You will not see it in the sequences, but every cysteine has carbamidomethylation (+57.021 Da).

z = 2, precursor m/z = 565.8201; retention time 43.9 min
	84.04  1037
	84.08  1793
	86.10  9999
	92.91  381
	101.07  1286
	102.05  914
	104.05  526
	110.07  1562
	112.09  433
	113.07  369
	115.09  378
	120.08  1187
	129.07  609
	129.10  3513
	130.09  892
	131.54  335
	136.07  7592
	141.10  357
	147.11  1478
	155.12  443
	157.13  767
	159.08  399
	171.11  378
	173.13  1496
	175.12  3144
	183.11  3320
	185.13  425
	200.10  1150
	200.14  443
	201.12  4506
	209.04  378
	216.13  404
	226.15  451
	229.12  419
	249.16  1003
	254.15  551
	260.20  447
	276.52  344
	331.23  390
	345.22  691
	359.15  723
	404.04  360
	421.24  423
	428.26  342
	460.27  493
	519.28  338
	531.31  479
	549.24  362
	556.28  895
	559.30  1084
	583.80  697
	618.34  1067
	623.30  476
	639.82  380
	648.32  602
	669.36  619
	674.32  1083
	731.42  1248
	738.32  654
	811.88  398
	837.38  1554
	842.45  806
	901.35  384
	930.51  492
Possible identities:
1) LSAQLSAEALK 99%
Monoisotopic mass: 1129.6343 Da
Precursor error: -7.6 ppm
Explained intensity: 52%
Backbone bonds with an ion: 8 of 10
Source protein: Malto-oligosyltrehalose trehalohydrolase (treZ, A0A0K2GH32)
Organism: Nitrospira moscoviensis
Order not shown by the fragments: L1-S2, A3-Q4
Annotated peaks: y1+ +K at 147.11, y2+ +L at 260.20, y3+ +A at 331.23, y4+ +E at 460.27, y5+ +A at 531.31, y6+ +S at 618.34, y7+ +L at 731.42, y9+ +AQ at 930.51, b2+ +LS at 201.12, y1-H2O+ at 129.10, y1-NH3+ at 130.09, y8-NH3+ at 842.45, y8-H2O++ at 421.24, b2-H2O+ at 183.11, b3-H2O+ at 254.15, a2+ at 173.13, internal SAEA at 359.15, E-H2O immonium at 84.04, K-NH3 immonium at 84.08, L/I immonium at 86.10, Q immonium at 101.07, E immonium at 102.05

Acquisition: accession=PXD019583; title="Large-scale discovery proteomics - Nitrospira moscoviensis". The sample analysed here came from Nitrospira moscoviensis. The proteins had been digested by trypsin. The measurements were made on Q Exactive.